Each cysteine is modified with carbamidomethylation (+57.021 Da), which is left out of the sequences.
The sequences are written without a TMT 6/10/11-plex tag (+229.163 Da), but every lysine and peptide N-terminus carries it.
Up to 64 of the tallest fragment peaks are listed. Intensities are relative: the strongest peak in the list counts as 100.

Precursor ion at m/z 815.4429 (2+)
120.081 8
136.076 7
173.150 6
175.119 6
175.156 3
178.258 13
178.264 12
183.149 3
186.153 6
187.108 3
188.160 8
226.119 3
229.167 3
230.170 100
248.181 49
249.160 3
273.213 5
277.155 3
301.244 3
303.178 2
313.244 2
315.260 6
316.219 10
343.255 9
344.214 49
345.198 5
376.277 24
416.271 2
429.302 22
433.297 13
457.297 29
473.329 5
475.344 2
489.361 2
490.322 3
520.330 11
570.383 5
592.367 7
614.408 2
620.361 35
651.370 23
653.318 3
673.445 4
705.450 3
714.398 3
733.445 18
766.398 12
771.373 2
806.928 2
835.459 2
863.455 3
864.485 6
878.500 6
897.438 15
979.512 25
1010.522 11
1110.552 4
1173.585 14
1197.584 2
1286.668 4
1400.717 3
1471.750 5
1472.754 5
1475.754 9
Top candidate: NIYLMDMSGK (very high, 99%)
Calculated monoisotopic mass: 1628.8672 Da
Error: +2.5 ppm
Explained intensity: 67%
Bonds covered: 9 of 9
Measured neutral mass: 1628.871 Da
Peak labels: intact tag 230.170; b1 344.214; b3 620.361; b2 457.297; b6 979.512; y1 376.277; y4 651.370; a2 429.302; b4 733.445; y6 897.438; y8 1173.585; y2 433.297; y5 766.398; y7 1010.522; y3 520.330; a1 316.219; Imm-Y 136.076; a3 592.367; b5 864.485; b7 1110.552; y9 1286.668; internal IY 277.155; a4 705.450; internal IY-CO 249.160; b8 1197.584; p-NH3++ 806.928; y2-NH3 416.271

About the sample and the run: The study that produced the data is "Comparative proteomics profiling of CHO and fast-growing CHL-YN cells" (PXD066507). The biological material was derived from Cricetulus griseus. Protease: trypsin. Data were collected with HCD fragmentation on Orbitrap Fusion Lumos.